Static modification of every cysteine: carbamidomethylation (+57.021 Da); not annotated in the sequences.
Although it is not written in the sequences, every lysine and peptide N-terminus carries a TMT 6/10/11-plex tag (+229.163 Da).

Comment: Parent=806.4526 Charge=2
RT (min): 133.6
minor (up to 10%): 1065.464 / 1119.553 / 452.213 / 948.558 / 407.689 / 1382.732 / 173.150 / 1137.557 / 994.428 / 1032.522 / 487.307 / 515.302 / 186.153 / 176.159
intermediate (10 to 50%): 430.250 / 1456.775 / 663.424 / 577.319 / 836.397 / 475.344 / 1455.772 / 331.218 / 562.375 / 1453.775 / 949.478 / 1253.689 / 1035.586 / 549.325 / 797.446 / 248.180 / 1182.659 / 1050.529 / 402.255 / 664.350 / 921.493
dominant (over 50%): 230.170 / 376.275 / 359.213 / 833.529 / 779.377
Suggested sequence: EAFSDGITSVK [0.99]
Modified residues: only the fixed ones; Cleavages seen: 10 of 10; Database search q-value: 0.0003; Protein's organism: Homo sapiens; Neutral mass: 1610.891 Da
Peak assignments: 230.170 -> cleaved tag, 331.218 -> a1, 359.213 -> b1, 376.275 -> y1, 402.255 -> a2, 430.250 -> b2, 475.344 -> y2, 549.325 -> a3, 562.375 -> y3, 577.319 -> b3, 663.424 -> y4, 664.350 -> b4, 779.377 -> b5, 797.446 -> p-H2O 2+, 833.529 -> y6, 836.397 -> b6, 921.493 -> a7, 948.558 -> y7, 949.478 -> b7, 1032.522 -> b8-H2O, 1035.586 -> y8, 1050.529 -> b8, 1119.553 -> b9-H2O, 1137.557 -> b9, 1182.659 -> y9, 1253.689 -> y10

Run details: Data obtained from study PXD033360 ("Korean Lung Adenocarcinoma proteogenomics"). The specimen is from Homo sapiens. Sample details: material: lung tissue; clinical group: never-smoker lung adenocarcinoma without EGFR or ALK alteration; extract: tryptic peptides, high-pH reversed-phase fraction, global proteome; fraction: 10. Proteins were proteolysed with trypsin. The peptide ions were fragmented by HCD; the mass spectrometer was Q Exactive.